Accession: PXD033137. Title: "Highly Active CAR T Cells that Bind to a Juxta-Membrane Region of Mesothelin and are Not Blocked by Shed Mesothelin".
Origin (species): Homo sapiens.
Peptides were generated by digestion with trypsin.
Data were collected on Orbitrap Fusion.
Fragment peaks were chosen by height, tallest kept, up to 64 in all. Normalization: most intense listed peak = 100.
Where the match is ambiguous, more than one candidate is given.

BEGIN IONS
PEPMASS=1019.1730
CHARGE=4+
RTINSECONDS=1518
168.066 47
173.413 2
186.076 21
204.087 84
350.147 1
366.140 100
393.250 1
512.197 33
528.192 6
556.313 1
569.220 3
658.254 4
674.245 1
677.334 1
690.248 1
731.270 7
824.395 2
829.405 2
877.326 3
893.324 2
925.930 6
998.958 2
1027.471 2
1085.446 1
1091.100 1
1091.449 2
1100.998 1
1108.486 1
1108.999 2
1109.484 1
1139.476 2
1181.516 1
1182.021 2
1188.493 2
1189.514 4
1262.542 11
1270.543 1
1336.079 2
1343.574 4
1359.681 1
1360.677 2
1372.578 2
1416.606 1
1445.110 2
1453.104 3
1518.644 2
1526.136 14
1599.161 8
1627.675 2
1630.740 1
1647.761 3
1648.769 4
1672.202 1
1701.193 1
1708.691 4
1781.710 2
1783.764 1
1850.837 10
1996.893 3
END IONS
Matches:
1. LAFQNMNGSEYFVK plus an N-glycan near 2426 Da; its composition is open [90%]
Neutral mass: 4072.663 Da
Peaks accounted for:
- ox HexHexNAc, 366.14
- ox HexNAc, 204.09
- ox HexNAc-2H2O, 168.07
- ox HexHexNAcFuc, 512.20
- ox HexNAc-H2O, 186.08
- Y1, 1850.84
- ox Hex2HexNAc, 528.19
- Y1^2+, 925.93
- Y0 isotope, 1648.77
- Y4^2+, 1189.51
- Y0, 1647.76
- Y1+Fuc, 1996.89
- Y1+Fuc^2+, 998.96
- Y2^2+, 1027.47
- Y0^2+, 824.40
- y7, 829.41
- Y3^2+, 1108.49
- Y5^2+, 1270.54
- y3, 393.25
- y4, 556.31